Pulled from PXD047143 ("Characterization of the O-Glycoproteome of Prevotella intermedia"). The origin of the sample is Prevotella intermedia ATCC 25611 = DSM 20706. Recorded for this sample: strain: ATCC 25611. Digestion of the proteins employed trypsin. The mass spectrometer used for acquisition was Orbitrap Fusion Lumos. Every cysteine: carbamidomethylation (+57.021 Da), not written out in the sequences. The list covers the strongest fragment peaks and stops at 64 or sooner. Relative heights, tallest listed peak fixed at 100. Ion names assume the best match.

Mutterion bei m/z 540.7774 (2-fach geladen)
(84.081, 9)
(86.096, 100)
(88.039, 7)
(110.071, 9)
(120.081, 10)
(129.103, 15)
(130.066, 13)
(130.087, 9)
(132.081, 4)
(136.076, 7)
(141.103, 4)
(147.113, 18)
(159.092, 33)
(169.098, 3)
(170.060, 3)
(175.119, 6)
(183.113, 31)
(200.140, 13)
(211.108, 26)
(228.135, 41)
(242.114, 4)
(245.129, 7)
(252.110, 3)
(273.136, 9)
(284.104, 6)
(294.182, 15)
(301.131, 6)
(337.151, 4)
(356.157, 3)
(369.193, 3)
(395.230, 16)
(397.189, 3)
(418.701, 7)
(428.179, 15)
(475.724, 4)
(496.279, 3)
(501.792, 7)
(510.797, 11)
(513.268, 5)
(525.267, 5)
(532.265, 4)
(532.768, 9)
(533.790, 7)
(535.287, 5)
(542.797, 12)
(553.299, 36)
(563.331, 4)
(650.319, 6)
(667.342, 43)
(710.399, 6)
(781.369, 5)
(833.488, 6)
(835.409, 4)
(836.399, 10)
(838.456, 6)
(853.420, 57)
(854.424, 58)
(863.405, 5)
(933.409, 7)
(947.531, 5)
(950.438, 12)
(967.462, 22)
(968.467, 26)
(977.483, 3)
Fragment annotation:
* 147.11 = y1 +K
* 294.18 = y2 +F
* 395.23 = y3 +T
* 496.28 = y4 +T
* 553.30 = y5 +G
* 667.34 = y6 +N
* 853.42 = y7 +W
* 967.46 = y8 +N
* 228.14 = b2 +LN
* 129.10 = y1-H2O
* 130.09 = y1-NH3
* 535.29 = y5-H2O
* 650.32 = y6-NH3
* 835.41 = y7-H2O
* 836.40 = y7-NH3
* 418.70 = y7-NH3++
* 950.44 = y8-NH3
* 475.72 = y8-NH3++
* 211.11 = b2-NH3
* 397.19 = b3-NH3
* 200.14 = a2
* 532.27 = precursor-NH3++
* 273.14 = internal NW-CO
* 301.13 = internal NW
* 84.08 = immonium K-NH3
* 86.10 = immonium L/I
* 120.08 = immonium F
* 159.09 = immonium W
* 854.42 = y7 M+1
* 968.47 = y8 M+1
Putative peptide: LNWNGTTFK - 0.99
Formula: C50H73N13O14
Cleavages seen: 8 of 8
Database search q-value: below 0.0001
Neutral mass: 1079.540 Da